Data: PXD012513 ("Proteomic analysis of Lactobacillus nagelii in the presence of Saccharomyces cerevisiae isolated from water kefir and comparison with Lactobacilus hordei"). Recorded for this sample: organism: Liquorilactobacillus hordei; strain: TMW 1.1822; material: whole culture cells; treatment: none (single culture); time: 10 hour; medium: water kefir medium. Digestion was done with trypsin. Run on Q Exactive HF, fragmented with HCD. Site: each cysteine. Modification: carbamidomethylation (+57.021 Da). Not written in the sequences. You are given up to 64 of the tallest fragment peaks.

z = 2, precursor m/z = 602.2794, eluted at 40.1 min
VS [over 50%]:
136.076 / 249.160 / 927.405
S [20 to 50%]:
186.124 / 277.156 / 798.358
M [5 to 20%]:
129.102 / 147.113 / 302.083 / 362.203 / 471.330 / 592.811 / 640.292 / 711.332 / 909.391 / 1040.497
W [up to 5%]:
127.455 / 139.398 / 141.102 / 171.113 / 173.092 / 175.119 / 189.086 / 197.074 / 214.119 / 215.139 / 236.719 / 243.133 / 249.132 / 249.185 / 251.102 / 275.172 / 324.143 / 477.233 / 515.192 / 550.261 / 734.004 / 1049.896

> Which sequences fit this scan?
YLESAYDSQK
Match probability: 0.99
Next best: none close

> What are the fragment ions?
y1+ at 147.113, y2+ at 275.172, y3+ at 362.203, y4+ at 477.233, y5+ at 640.292, y6+ at 711.332, y7+ at 798.358, y8+ at 927.405, y9+ at 1040.497, b2+ at 277.156, y1-H2O+ at 129.102, y8-H2O+ at 909.391, a2+ at 249.160, int(LE-CO) at 215.139, int(LE) at 243.133, imm(Y) at 136.076

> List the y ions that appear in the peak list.
y1, y2, y3, y4, y5, y6, y7, y8 and y9.